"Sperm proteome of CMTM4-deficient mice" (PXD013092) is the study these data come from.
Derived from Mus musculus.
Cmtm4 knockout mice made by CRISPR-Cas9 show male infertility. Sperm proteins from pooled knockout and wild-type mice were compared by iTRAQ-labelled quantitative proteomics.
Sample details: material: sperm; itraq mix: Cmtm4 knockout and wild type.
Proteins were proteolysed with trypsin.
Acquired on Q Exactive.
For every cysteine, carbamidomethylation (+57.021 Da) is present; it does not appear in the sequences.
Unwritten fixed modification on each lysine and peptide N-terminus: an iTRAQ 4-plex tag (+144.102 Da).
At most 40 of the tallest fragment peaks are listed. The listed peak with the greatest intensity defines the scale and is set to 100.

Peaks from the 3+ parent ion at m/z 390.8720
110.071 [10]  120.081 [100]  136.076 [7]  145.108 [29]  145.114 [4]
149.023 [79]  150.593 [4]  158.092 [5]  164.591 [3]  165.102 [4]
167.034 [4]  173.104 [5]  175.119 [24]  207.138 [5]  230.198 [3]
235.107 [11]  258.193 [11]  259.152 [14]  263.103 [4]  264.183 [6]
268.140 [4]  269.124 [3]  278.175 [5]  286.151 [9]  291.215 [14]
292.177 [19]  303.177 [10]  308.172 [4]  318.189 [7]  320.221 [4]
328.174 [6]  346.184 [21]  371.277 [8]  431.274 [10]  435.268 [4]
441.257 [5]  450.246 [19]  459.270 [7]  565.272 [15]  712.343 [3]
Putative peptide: NSLFDFQR
Chance of being right: 99%
Mass error: -0.8 ppm
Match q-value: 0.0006
Protein: Fibrinogen alpha chain (Fga, E9PV24)
Protein positions: 91-98
Taxon: Mus musculus
Observed mass: 1169.594 Da
What each peak is: 120.081 -> immonium F, 145.108 -> whole tag, 175.119 -> y1, 346.184 -> b2, 450.246 -> y3, 565.272 -> y4, 259.152 -> b1, 235.107 -> FD-CO internal, 431.274 -> a3, 303.177 -> y2, 286.151 -> y2-NH3, 459.270 -> b3, 318.189 -> a2, 328.174 -> b2-H2O, 158.092 -> y1-NH3, 441.257 -> b3-H2O, 263.103 -> FD internal, 712.343 -> y5